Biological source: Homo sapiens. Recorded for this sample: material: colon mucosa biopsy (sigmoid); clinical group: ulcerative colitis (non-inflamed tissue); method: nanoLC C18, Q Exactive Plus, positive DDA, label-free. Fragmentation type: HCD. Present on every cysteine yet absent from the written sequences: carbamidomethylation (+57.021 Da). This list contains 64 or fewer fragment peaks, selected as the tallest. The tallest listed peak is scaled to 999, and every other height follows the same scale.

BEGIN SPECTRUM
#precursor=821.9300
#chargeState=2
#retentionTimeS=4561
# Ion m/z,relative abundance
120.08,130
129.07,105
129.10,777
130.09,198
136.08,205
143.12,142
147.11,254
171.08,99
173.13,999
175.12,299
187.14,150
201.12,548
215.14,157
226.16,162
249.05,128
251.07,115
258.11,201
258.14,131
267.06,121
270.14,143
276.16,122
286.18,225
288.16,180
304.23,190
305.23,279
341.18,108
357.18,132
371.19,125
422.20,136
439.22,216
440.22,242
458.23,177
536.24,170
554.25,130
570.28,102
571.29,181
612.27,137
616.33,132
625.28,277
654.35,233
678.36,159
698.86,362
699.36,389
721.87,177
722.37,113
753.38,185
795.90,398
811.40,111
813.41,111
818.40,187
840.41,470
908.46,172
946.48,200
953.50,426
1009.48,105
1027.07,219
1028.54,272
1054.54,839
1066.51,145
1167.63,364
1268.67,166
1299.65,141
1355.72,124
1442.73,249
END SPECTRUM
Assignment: SLSSTLTLSKADYEK
Confidence in the match: very strong, 99%
Elemental formula: C71H119N17O27
Error: -0.4 ppm
Bonds covered: 13 of 14
Neutral mass: 1641.845 Da
Fragment matches: [(129.10, "y1-H2O"), (130.09, "y1-NH3"), (136.08, "Imm-Y"), (147.11, "y1"), (173.13, "a2"), (187.14, "internal-TL-CO"), (201.12, "b2"), (215.14, "internal-TL"), (258.14, "y2-H2O"), (270.14, "b3-H2O"), (276.16, "y2"), (288.16, "b3"), (357.18, "b4-H2O"), (439.22, "y3"), (458.23, "b5-H2O"), (536.24, "y4-H2O"), (554.25, "y4"), (625.28, "y5"), (678.36, "y12^2+"), (721.87, "y13^2+"), (753.38, "y6"), (813.41, "p-NH3^2+"), (840.41, "y7"), (953.50, "y8"), (1054.54, "y9"), (1167.63, "y10"), (1268.67, "y11"), (1355.72, "y12"), (1442.73, "y13")]